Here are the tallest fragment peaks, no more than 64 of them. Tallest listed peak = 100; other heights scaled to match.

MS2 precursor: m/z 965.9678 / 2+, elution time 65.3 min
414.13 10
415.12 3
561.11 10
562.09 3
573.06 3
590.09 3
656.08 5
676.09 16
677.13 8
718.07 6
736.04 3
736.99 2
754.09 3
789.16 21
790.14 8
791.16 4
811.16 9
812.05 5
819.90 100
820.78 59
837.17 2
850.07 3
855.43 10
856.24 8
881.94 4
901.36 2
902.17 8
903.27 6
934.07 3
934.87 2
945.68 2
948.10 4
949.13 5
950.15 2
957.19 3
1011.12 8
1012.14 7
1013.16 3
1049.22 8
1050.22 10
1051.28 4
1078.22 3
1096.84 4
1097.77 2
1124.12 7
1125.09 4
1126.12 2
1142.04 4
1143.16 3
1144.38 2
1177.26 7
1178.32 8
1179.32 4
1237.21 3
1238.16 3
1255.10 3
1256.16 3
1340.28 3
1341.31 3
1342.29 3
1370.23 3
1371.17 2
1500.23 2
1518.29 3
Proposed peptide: EYPNSYQFIIDM(+15.99)PGLK
Match probability: 99%
Molecular formula: C89H131N19O27S
Monoisotopic mass: 1929.9183 Da
Precursor error: +1.4 ppm
Intensity explained: 53%
Bonds covered: 9 of 15
Observed mass: 1929.921 Da
Order taken from the database: P3-Y6, P13-K16
Assignments: {"819.90": "y(14)(2+)", "789.16": "y(7)", "676.09": "y(6)", "414.13": "y(4)", "561.11": "y(5)", "811.16": "y(14)-H2O(2+) or y(14)-NH3(2+)", "902.17": "y(8)", "790.14": "y(7) 13C", "1011.12": "b(8)-H2O", "677.13": "y(6) 13C", "1049.22": "y(9)", "1177.26": "y(10)", "903.27": "y(8) 13C", "881.94": "b(7)", "736.04": "b(6)-H2O", "1370.23": "b(11)", "562.09": "y(5) 13C", "415.12": "y(4) 13C", "754.09": "b(6)", "573.06": "b(5)-H2O", "1371.17": "b(11) 13C", "901.36": "y(15)(2+)"}

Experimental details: Untargeted LC-MS runs of samples labelled Opuntia (prickly pear cactus), in two groups coded E and EndoR that were acquired on different occasions. The peptides result from digestion with trypsin. Dissociation method: CID. Fragments were measured at unit resolution, so match them within 0.5 m/z.